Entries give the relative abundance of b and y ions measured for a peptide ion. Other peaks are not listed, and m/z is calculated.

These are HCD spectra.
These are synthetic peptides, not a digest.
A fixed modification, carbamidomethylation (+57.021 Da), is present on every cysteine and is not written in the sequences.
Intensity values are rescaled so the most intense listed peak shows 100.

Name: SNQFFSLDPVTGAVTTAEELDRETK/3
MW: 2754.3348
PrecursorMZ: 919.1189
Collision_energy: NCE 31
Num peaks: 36
147.11 2 y(1)
202.08 24 b(2)
248.16 6 y(2)
330.14 56 b(3)
377.20 2 y(3)
477.21 29 b(4)
533.30 13 y(4)
624.28 7 b(5)
646.82 2 y(11)++
648.33 3 y(5)
696.35 1 y(12)++
711.31 2 b(6)
731.87 1 y(13)++
760.38 7 y(14)++
761.42 7 y(6)
810.91 14 y(15)++
824.39 2 b(7)
860.44 2 y(16)++
890.46 5 y(7)
908.97 100 y(17)++
966.48 33 y(18)++
1019.50 6 y(8)
1023.02 13 y(19)++
1066.54 36 y(20)++
1090.54 6 y(9)
1140.07 31 y(21)++
1191.59 6 y(10)
1213.61 14 y(22)++
1292.63 15 y(11)
1293.61 9 b(12)
1391.70 8 y(12)
1462.74 4 y(13)
1463.72 2 b(14)
1519.76 10 y(14)
1620.81 8 y(15)
1816.93 4 y(17)

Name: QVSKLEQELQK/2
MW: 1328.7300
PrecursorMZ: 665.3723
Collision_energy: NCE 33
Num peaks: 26
147.11 57 y(1)
228.13 49 b(2)
275.17 41 y(2)
315.17 12 b(3)
388.26 32 y(3)
407.23 3 b(7)++
443.26 4 b(4)
471.75 4 b(8)++
508.29 12 y(8)++
517.30 21 y(4)
528.29 4 b(9)++
551.81 36 y(9)++
556.35 5 b(5)
592.32 5 b(10)++
601.34 13 y(10)++
645.36 27 y(5)
685.39 8 b(6)
774.40 61 y(6)
813.45 3 b(7)
887.48 74 y(7)
942.49 7 b(8)
1015.58 21 y(8)
1055.57 9 b(9)
1102.61 100 y(9)
1183.63 5 b(10)
1201.68 5 y(10)

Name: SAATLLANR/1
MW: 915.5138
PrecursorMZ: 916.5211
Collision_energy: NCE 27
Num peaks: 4
175.12 100 y(1)
331.16 44 b(4)
444.25 64 b(5)
557.33 90 b(6)

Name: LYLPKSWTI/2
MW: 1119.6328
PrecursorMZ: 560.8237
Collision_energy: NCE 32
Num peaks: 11
132.10 15 y(1)
233.15 13 y(2)
277.15 93 b(2)
366.21 7 y(6)++
390.24 4 b(3)
634.36 12 y(5)
702.42 2 b(6)
731.41 100 y(6)
844.49 47 y(7)
989.55 4 b(8)
1007.56 6 y(8)

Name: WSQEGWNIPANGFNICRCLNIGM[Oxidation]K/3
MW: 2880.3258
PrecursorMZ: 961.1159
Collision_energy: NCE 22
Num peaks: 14
274.12 3 b(2)
402.18 3 b(3)
531.22 13 b(4)
588.24 5 b(5)
774.32 8 b(6)
799.88 4 y(13)++
856.91 4 y(14)++
888.36 7 b(7)
940.95 100 y(16)++
997.49 9 y(17)++
1001.45 25 b(8)
1054.51 21 y(18)++
1147.55 8 y(19)++
1240.59 11 y(21)++